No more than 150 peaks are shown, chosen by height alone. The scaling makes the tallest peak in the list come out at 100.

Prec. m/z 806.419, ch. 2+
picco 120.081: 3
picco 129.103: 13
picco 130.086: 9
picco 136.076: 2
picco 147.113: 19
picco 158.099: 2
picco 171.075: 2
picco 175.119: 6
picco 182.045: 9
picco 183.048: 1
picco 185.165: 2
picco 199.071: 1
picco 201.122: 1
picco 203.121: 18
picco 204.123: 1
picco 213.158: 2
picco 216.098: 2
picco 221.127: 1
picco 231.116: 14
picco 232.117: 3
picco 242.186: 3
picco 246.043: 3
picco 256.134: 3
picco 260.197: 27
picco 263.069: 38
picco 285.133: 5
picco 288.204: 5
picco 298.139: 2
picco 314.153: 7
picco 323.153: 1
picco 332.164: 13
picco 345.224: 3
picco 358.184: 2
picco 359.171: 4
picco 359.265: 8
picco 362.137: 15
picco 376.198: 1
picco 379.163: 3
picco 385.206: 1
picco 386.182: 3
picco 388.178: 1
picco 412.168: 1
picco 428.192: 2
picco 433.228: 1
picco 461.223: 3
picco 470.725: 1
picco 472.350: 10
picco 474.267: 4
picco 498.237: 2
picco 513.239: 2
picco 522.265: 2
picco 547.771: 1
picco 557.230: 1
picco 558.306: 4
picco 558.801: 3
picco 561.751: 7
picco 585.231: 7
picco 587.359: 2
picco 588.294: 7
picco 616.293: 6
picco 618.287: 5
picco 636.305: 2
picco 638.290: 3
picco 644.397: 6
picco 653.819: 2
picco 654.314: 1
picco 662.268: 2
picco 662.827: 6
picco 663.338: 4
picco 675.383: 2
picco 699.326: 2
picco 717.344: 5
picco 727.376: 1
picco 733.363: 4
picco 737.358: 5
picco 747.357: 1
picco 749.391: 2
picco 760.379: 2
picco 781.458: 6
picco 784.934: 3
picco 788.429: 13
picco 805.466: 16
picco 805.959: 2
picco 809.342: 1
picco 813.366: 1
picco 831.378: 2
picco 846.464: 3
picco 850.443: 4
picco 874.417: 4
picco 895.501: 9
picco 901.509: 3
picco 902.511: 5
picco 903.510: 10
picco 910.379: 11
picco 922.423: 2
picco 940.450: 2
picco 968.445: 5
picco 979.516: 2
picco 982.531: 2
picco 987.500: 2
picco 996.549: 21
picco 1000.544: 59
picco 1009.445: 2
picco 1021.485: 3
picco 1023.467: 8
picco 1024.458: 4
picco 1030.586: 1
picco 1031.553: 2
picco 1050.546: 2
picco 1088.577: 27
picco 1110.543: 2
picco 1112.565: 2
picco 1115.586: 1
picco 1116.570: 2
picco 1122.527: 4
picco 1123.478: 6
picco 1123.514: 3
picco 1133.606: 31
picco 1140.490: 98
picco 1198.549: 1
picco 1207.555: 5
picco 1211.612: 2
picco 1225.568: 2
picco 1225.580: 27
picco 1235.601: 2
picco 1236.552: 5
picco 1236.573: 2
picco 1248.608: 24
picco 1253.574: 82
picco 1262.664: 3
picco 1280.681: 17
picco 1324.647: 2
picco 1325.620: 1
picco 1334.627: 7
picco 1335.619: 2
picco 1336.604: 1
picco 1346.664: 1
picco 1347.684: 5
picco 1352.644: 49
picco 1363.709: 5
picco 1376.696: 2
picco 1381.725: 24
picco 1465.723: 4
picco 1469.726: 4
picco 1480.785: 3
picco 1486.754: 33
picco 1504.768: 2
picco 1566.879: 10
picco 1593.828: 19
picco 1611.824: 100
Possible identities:
* MVTFHTNHGDIVIK: near certain, 99%
Elemental formula: C72H114N20O20S | Theoretical neutral mass: 1610.8239 Da | Matched intensity: 59% | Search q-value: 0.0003 | Precursor neutral mass: 1610.823 Da | Stretches of unproven order: none
Labelled peaks: F immonium (120.081) | y1-H2O+ (129.103) | y1-NH3+ (130.086) | y1+ (147.113) | internal IV-CO (185.165) | internal VT (201.122) | a2+ (203.121) | a2+ 13C (204.123) | internal IV (213.158) | internal TN (216.098) | b2+ (231.116) | b2+ 13C (232.117) | y2-H2O+ (242.186) | y2+ (260.197) | internal FH (285.133) | b3-H2O+ (314.153) | b3+ (332.164) | y3+ (359.265) | internal GDIV (385.206) | internal TFH (386.182) | b4-H2O+ (461.223) | y4+ (472.350) | b9++ (513.239) | y10-H2O++ (558.306) | a5+ (588.294) | b5+ (616.293) | b11-H2O++ (618.287) | y6+ (644.397) | b6-H2O+ (699.326) | b6+ (717.344) | b13++ (733.363) | y7+ (781.458) | b7-H2O+ (813.366) | b7+ (831.378) | y8+ (895.501) | a8+ (940.450) | b8+ (968.445) | y9-NH3+ (979.516) | y9+ (996.549) | y10+ (1133.606) | b10+ (1140.490) | a11+ (1225.580) | b11-NH3+ (1236.552) | b11+ (1253.574) | y11-H2O+ (1262.664) | y11+ (1280.681) | a12+ (1324.647) | b12-H2O+ (1334.627) | b12+ (1352.644) | y12-H2O+ (1363.709) | y12+ (1381.725) | b13+ (1465.723) | y13+ (1480.785) | p+ (1611.824)

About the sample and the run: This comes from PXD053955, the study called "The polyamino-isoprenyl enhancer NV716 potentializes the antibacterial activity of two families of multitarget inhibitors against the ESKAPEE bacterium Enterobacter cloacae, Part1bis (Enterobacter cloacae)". Sample: Enterobacter cloacae. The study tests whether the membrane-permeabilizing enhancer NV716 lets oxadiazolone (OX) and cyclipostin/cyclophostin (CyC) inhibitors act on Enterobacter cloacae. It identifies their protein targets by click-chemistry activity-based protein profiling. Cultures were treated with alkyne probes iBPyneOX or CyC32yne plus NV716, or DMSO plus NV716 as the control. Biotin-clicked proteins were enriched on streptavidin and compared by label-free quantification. Experimental condition: strain: ATCC 23355; material: cell lysate; extract: streptavidin enrichment of click-labelled proteins. The digest was prepared with trypsin. The mass spectrometer was Q Exactive Plus. Processing: isotope clusters collapsed and converted to charge 1; other peaks left as measured.